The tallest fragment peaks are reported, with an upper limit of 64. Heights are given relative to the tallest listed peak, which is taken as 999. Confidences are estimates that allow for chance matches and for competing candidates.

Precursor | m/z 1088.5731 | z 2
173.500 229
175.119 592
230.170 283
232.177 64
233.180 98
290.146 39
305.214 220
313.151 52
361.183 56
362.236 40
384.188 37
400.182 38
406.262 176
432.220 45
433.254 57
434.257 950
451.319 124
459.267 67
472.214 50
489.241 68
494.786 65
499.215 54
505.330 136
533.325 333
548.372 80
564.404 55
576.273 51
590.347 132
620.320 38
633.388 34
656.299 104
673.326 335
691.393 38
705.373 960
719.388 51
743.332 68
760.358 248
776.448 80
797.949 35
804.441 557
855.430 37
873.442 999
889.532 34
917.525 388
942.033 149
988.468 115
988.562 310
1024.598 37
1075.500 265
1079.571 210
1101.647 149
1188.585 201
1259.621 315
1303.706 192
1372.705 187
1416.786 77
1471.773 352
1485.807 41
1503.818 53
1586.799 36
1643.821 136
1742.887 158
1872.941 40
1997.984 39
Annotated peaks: y1 +R (175.12), y2 +D (290.15), y3 +A (361.18), y4 +A (432.22), y5 +G (489.24), y6 +S (576.27), y7 +P (673.33), y8 +S (760.36), y9 +I (873.44), y10 +D (988.47), y11 +S (1075.50), y12 +L (1188.59), y13 +A (1259.62), y14 +I (1372.71), y15 +V (1471.77), y16 +D (1586.80), y17 +G (1643.82), y18 +V (1742.89), b1 +[+304.2071]-E (434.26), b2 +V (533.33), b3 +G (590.35), b4 +D (705.37), b5 +V (804.44), b6 +I (917.53), b7 +A (988.56), b8 +L (1101.65), b10 +SD (1303.71), b11 +I (1416.79), b12 +S (1503.82), y5-17 (472.21), y7-17 (656.30), y8-17 (743.33), y9-18 (855.43), b12-18 (1485.81), a1 (406.26), a2 (505.33), a5 (776.45), a6 (889.53), precursor-18^2 (1079.57), internal PSGA (313.15), internal PSGAA (384.19), internal PSGAAD (499.22), intact tag (305.21)
Call: [+304.2071]-EVGDVIALSDISPSGAADR (confidence 0.99)
Modifications: a TMTpro tag on the N-terminus; Molecular formula: C86[13C]7H155N23[15N]2O34; Monoisotopic mass: 2175.1344 Da; Error: -1.3 ppm; Bonds covered: 18 of 18; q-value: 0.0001; Protein match: Protein Aster-A (Gramd1a, Q3KR56); Taxon: Rattus norvegicus

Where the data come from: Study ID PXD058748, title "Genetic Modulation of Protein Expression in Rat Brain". The sample analysed here came from Rattus norvegicus. The sample: material: whole brain. Protease: trypsin. MS2 spectra: HCD, acquired on Orbitrap Fusion.